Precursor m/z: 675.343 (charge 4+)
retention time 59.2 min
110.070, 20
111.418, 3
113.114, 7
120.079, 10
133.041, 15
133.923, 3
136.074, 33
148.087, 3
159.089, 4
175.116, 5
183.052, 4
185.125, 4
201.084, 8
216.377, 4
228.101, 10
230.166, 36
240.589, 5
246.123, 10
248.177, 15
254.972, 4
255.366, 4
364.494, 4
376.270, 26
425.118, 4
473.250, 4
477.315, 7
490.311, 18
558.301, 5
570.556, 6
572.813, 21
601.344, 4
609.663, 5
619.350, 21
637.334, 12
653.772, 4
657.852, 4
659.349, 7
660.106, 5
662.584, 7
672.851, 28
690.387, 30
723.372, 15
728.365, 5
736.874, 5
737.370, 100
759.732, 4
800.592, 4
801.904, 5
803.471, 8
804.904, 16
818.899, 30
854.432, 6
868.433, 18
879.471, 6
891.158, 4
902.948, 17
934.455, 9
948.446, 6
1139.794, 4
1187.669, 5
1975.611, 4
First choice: (tmt)-NVDK(tmt)NDEAEYVC(cam)IAENK(tmt) 0.99
Monoisotopic mass: 2697.3888 Da
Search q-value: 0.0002
Organism: Mus musculus
Precursor neutral mass: 2697.343 Da
Labelled peaks:
737.370	b9++
230.166	whole tag
136.074	imm. Y
690.387	y4
818.899	b10++
672.851	b8++
376.270	y1
572.813	b6++
619.350	y3
490.311	y2
868.433	b11++
133.041	imm. C(cam)
637.334	b7++
803.471	y5
201.084	internal EA
948.446	b12++
728.365	b9-H2O++
558.301	b3
185.125	internal IA
601.344	y3-H2O
473.250	y6-H2O++

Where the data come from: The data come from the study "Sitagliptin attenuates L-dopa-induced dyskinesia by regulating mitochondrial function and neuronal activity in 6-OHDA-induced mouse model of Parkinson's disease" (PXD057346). Material from Mus musculus was analysed. Recorded for this sample: run type: fraction series; material: striatum; mixed conditions: vehicle + L-dopa and sitagliptin + L-dopa; fraction: fraction 07. Proteins were cut into peptides with trypsin. Instrument: Orbitrap Exploris 240; fragmentation: HCD.